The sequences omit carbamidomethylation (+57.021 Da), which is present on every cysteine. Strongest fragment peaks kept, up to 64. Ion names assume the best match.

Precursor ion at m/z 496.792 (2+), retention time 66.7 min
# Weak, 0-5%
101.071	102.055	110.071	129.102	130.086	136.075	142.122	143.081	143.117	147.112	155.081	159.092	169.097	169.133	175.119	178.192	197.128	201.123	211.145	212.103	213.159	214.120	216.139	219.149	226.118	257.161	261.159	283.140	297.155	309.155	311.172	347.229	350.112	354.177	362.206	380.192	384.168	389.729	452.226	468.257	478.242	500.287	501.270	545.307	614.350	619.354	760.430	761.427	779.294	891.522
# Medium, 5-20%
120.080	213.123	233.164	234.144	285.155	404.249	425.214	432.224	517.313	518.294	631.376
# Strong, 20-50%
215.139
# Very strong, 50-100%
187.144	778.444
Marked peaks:
a2 187.144
y7 778.444
b2 215.139
y5 518.294
y6 631.376
Imm-F 120.080
internal-FING 432.224
internal-LF-CO 233.164
internal-ING 285.155
y2 234.144
y4 404.249
y1-H2O 129.102
internal-LF 261.159
y5-NH3 501.270
y8 891.522
y5-H2O 500.287
b3 362.206
y1 147.112
y3 347.229
y7(2+) 389.729
y7-H2O 760.430
internal-IS 201.123
b2-H2O 197.128
y1-NH3 130.086
y6-NH3 614.350
Ranked matches:
#1 TLFINGISK (firm)
Mods: none
Monoisotopic mass: 991.5702 Da
Protein match: Mechanosensitive cation channel TMEM63B (TMEM63B, Q5T3F8)
Protein positions: 241-249
Taxon: Homo sapiens
Observed mass: 991.569 Da
Order not fixed by the main ion series: none

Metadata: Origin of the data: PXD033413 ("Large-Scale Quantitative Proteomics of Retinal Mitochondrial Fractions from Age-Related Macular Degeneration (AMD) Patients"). Biological source: Homo sapiens. Sample details: material: retinal pigment epithelium, organelle-enriched fraction; clinical group: early AMD (Minnesota Grading System stage 2). Proteins were proteolysed with trypsin. The measurements were made on Orbitrap Fusion Lumos.